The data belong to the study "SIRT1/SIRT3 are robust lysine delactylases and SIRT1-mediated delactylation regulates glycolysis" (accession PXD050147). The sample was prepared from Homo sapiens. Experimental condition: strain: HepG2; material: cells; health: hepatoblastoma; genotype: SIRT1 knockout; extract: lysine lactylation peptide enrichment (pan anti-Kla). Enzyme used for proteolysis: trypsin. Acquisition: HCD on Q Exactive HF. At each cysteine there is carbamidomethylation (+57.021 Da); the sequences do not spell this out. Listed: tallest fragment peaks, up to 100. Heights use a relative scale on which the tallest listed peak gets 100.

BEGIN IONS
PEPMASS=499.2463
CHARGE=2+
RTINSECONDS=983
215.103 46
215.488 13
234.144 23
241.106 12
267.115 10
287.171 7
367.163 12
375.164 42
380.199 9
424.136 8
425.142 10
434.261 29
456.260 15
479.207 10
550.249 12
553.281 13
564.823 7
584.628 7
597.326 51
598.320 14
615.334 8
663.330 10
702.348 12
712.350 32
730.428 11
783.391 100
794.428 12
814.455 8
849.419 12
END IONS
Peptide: DVADYK[Lactyl]SK
Certainty: fair
Precursor neutral mass: 996.478 Da
Peak assignments:
- 234.144: y2
- 434.261: y3
- 597.326: y4
- 712.350: y5
- 783.391: y6
- 215.103: b2
- 550.249: int ADYK[Lactyl]